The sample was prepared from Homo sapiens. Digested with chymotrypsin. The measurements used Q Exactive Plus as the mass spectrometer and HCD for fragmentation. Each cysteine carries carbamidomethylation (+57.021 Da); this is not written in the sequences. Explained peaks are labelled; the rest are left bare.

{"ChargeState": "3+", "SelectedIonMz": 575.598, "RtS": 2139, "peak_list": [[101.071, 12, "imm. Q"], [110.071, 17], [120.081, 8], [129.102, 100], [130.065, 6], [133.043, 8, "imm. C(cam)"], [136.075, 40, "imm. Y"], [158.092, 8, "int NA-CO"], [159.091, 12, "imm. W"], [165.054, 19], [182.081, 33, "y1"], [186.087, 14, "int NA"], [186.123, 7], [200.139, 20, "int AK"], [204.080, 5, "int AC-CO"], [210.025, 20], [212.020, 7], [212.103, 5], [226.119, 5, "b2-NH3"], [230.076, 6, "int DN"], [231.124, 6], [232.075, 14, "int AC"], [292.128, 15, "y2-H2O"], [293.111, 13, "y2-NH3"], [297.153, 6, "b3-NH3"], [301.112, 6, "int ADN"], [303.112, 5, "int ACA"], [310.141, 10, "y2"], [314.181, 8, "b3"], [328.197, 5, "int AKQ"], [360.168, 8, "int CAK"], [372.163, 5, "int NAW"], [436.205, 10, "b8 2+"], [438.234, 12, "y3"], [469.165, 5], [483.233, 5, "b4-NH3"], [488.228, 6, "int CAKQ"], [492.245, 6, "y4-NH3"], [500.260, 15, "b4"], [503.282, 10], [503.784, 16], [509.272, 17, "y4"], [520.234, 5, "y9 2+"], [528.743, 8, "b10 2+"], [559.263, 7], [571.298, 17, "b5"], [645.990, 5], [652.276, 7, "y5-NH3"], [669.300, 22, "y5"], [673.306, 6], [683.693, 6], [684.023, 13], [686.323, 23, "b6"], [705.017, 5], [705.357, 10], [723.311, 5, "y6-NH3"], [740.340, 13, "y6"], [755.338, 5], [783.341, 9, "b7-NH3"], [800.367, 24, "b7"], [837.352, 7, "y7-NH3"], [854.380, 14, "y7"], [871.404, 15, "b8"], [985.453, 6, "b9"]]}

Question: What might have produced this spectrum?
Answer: KNAWADNANACAKQY
Probability correct: 0.99

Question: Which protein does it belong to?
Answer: Phosphatidylinositol-3-phosphatase SAC1 (SACM1L, Q9NTJ5), residues 435 to 449.